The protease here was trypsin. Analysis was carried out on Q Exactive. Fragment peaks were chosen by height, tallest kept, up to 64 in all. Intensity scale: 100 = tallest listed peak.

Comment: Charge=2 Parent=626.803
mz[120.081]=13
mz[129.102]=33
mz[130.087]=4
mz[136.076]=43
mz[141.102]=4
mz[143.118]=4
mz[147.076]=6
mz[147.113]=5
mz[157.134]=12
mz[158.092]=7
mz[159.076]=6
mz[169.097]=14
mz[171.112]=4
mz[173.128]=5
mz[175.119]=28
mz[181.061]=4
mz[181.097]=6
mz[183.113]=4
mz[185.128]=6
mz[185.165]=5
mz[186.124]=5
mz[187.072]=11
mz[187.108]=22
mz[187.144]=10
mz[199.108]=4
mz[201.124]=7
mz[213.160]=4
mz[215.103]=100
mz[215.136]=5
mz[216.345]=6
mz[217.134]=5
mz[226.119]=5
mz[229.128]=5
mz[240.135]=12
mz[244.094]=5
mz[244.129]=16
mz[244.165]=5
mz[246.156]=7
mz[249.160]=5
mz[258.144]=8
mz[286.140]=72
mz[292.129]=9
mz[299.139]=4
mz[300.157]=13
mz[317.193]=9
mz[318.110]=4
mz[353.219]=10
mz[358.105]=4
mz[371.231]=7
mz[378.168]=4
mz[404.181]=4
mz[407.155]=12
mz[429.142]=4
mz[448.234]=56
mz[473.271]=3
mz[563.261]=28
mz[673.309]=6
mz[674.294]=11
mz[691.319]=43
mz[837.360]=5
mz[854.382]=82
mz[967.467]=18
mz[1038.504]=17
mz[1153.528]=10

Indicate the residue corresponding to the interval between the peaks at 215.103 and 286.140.
The gap comes to 71.037. The residue that fits is alanine (A), residue mass 71.037.

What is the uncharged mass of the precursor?
From (m/z − 1.00728) × 2 we get 1251.591 Da.

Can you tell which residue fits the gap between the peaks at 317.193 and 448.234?
Delta = 131.041; match: methionine (M) (residue mass 131.040).

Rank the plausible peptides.
1. VDALYQDMAAR (0.99)

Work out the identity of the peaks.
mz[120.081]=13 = ?
mz[129.102]=33 = ?
mz[130.087]=4 = ?
mz[136.076]=43 = immonium Y
mz[141.102]=4 = ?
mz[143.118]=4 = ?
mz[147.076]=6 = ?
mz[147.113]=5 = ?
mz[157.134]=12 = int(AL-CO)
mz[158.092]=7 = y1-NH3
mz[159.076]=6 = int(DA-CO)
mz[169.097]=14 = ?
mz[171.112]=4 = ?
mz[173.128]=5 = ?
mz[175.119]=28 = y1
mz[181.061]=4 = ?
mz[181.097]=6 = ?
mz[183.113]=4 = ?
mz[185.128]=6 = int(AL)
mz[185.165]=5 = ?
mz[186.124]=5 = ?
mz[187.072]=11 = int(DA)
mz[187.108]=22 = a2
mz[187.144]=10 = ?
mz[199.108]=4 = ?
mz[201.124]=7 = ?
mz[213.160]=4 = ?
mz[215.103]=100 = b2
mz[215.136]=5 = ?
mz[216.345]=6 = ?
mz[217.134]=5 = ?
mz[226.119]=5 = ?
mz[229.128]=5 = y2-NH3
mz[240.135]=12 = ?
mz[244.094]=5 = int(QD)
mz[244.129]=16 = ?
mz[244.165]=5 = ?
mz[246.156]=7 = y2
mz[249.160]=5 = ?
mz[258.144]=8 = a3
mz[286.140]=72 = b3
mz[292.129]=9 = int(YQ)
mz[299.139]=4 = ?
mz[300.157]=13 = int(DAL)
mz[317.193]=9 = y3
mz[318.110]=4 = int(DMA)
mz[353.219]=10 = ?
mz[358.105]=4 = ?
mz[371.231]=7 = ?
mz[378.168]=4 = ?
mz[404.181]=4 = ?
mz[407.155]=12 = int(YQD)
mz[429.142]=4 = ?
mz[448.234]=56 = y4
mz[473.271]=3 = ?
mz[563.261]=28 = y5
mz[673.309]=6 = ?
mz[674.294]=11 = y6-NH3
mz[691.319]=43 = y6
mz[837.360]=5 = y7-NH3
mz[854.382]=82 = y7
mz[967.467]=18 = y8
mz[1038.504]=17 = y9
mz[1153.528]=10 = y10

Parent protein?
60S ribosomal protein L20 (AA0117_g11984, A0A4Q4N0L4, Alternaria alternata), residues 113 to 123; the same sequence is also encoded elsewhere (other genes: 1).

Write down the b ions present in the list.
b2 and b3.